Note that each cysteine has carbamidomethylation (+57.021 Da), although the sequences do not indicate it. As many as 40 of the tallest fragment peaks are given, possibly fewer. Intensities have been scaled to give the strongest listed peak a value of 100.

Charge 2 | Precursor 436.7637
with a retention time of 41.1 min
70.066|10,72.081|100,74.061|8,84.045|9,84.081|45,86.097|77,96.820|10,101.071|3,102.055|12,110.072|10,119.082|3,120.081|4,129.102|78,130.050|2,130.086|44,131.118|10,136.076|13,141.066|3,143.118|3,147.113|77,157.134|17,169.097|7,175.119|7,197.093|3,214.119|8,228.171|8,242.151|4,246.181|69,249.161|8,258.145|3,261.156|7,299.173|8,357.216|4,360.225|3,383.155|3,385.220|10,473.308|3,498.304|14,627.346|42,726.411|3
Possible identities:
1) RVEIEVK (confidence 60%)
Precursor neutral mass: 871.513 Da
Fragment assignments: V immonium (72.081), E-H2O immonium (84.045), K-NH3 immonium (84.081), L/I immonium (86.097), E immonium (102.055), y(1)-H2O (129.102), y(1)-NH3 (130.086), y(1) (147.113), y(2)-H2O (228.171), y(2) (246.181), y(3)-H2O (357.216), b(3) (385.220), b(4) (498.304), b(5) (627.346), b(6) (726.411)

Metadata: Source organism: Escherichia coli. Recorded for this sample: strain: K-12; material: cell pellet; medium: M9 minimal medium with glucose. The proteins underwent trypsin digestion. MS/MS on Q Exactive Plus, fragmentation by HCD.